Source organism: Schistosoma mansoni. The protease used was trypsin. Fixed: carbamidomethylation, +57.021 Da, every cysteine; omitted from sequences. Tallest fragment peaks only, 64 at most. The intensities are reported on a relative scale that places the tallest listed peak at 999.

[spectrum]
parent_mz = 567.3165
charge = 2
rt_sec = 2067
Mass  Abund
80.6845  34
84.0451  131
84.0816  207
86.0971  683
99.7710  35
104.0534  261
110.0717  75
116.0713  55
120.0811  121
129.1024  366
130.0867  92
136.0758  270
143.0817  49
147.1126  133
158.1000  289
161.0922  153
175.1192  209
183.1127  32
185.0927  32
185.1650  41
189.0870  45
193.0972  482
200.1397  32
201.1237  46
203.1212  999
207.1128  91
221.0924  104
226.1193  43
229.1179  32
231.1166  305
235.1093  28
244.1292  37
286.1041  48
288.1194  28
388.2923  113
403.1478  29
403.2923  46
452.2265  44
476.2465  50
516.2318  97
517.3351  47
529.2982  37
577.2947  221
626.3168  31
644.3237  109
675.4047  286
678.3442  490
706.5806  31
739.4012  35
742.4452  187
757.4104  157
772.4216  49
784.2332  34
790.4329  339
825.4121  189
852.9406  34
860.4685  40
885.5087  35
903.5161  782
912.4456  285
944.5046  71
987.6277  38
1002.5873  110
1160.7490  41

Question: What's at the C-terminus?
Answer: Lysine, symbol K.

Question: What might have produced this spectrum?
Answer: MVLDTADKLK, confident

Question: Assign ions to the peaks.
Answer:
84.0816	Imm-K-NH3
86.0971	Imm-L/I
104.0534	Imm-M
129.1024	y1-H2O
130.0867	y1-NH3
147.1126	y1
201.1237	LD-CO internal
203.1212	a2
229.1179	LD internal
231.1166	b2
244.1292	DK internal
288.1194	DTA internal
388.2923	y3
403.1478	DTAD internal
675.4047	y6
772.4216	y7-H2O
790.4329	y7
885.5087	y8-H2O
903.5161	y8
1002.5873	y9
Probable co-eluting peptide: GYSFTTTAER (2+, m/z 566.77): y1 175.1192, b2 221.0924, y4 476.2465, y5 577.2947, y6 678.3442, y7 825.4121, y8 912.4456